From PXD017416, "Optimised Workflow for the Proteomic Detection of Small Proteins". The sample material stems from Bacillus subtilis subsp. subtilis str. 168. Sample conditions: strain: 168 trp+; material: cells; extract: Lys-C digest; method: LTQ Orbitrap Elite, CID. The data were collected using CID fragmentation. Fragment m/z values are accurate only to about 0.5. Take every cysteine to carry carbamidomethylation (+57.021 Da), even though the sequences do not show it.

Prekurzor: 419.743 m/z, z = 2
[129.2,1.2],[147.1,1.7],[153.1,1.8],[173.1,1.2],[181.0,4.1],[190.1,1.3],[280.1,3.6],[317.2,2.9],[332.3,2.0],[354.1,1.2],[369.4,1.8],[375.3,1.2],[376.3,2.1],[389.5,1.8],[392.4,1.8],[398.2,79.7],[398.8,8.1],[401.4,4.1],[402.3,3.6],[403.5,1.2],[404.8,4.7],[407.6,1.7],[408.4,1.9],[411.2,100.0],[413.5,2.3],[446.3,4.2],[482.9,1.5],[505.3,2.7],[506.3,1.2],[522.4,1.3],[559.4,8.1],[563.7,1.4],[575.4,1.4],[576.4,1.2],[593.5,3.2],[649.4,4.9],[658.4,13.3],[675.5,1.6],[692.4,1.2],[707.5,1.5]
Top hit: (+43.01)-HVLEAVK
Confidence: high
Formula: C37H63N11O11 | Calculated monoisotopic mass: 837.4709 Da | Explained intensity: 48% | Backbone bonds with an ion: 4 of 6 | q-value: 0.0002 | Organism: Bacillus subtilis
Peak labels:
- b1, 181.0
- y3, 317.2
- parent-H2O^2, 411.2
- y4, 446.3
- b4-NH3, 505.3
- b4-NH3+i, 506.3
- y5, 559.4
- y6, 658.4